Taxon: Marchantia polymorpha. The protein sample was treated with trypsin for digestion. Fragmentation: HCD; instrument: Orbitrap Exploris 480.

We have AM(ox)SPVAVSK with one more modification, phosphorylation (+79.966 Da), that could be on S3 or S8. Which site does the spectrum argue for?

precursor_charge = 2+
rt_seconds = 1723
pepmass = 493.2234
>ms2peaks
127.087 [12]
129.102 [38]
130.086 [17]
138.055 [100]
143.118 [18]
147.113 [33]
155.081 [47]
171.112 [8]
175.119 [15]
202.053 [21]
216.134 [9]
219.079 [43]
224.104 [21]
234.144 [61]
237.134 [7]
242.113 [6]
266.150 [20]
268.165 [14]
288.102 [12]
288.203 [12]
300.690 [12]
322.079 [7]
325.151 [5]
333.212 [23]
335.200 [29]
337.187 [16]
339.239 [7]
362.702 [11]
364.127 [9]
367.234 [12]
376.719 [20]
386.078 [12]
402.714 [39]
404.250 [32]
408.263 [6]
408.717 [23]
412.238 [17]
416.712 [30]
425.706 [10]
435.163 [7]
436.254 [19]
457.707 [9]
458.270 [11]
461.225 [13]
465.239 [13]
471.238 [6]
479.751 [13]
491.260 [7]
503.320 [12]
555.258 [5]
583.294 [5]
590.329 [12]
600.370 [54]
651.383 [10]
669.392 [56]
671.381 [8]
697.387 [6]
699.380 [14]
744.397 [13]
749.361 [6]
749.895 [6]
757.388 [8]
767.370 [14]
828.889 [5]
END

The site of modification is S3; the peptide is AM(ox)S(ph)PVAVSK. The ion evidence from y2 at 234.144, y4 at 404.250 and y6 at 600.370 matches a modified S3 and not a modification on S8.

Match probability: 99%
Interpreted peaks:
y1	147.11
y2	234.14
y3	333.21
y4	404.25
y5	503.32
y6	600.37
y6++	300.69
y7	767.37
y8++	457.71
b2	219.08
b3	386.08
y1-H2O	129.10
y1-NH3	130.09
y2-H2O	216.13
y7-H3PO4	669.39
y7-H2O	749.36
y7-H3PO4++	335.20
y8-H3PO4++	408.72
y8-CH4SO++	425.71
b2-CH4SO	155.08
b3-H3PO4	288.10
b3-CH4SO	322.08
b6-H3PO4	555.26
parent-CH4SO++	461.23
internal PVA	268.17
internal S(ph)PV	364.13
internal PVAV	367.23
internal S(ph)PVA	435.16